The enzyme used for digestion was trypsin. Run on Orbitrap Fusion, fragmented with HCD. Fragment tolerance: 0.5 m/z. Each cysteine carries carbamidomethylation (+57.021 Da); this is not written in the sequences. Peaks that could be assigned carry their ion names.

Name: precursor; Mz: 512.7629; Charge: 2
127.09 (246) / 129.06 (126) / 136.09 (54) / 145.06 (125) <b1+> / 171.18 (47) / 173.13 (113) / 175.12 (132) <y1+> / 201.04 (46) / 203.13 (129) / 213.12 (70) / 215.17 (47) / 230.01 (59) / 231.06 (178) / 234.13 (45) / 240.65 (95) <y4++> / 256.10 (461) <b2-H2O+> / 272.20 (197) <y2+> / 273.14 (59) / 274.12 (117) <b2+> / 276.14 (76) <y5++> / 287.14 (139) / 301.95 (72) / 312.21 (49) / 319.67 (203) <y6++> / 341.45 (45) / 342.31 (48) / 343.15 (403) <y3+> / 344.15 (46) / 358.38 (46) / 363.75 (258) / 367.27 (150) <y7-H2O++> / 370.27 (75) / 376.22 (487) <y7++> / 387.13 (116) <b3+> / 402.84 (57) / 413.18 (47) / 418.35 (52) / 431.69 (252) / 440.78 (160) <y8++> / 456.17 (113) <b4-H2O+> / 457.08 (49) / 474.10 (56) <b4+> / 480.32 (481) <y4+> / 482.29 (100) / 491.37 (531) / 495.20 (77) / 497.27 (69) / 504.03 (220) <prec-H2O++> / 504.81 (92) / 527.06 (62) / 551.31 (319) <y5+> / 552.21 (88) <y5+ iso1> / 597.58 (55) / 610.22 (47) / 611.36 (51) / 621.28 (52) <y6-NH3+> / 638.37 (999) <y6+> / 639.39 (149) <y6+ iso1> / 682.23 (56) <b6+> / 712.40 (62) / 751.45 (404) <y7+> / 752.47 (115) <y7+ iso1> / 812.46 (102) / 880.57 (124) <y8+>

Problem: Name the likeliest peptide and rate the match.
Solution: [+43.0058]-TELSAHAPR
Conf.: 90%

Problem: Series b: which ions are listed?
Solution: b1, b2, b3, b4 and b6.

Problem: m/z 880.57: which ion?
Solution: m/z 880.57 is identified as y8+, representing the last 8 residues (ELSAHAPR), charge 1+.

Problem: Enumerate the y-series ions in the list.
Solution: y1, y2, y3, y4, y5, y6, y7 and y8.

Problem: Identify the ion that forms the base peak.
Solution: That's y6+ at m/z 638.37, in other words the last 6 residues (SAHAPR), charge 1+.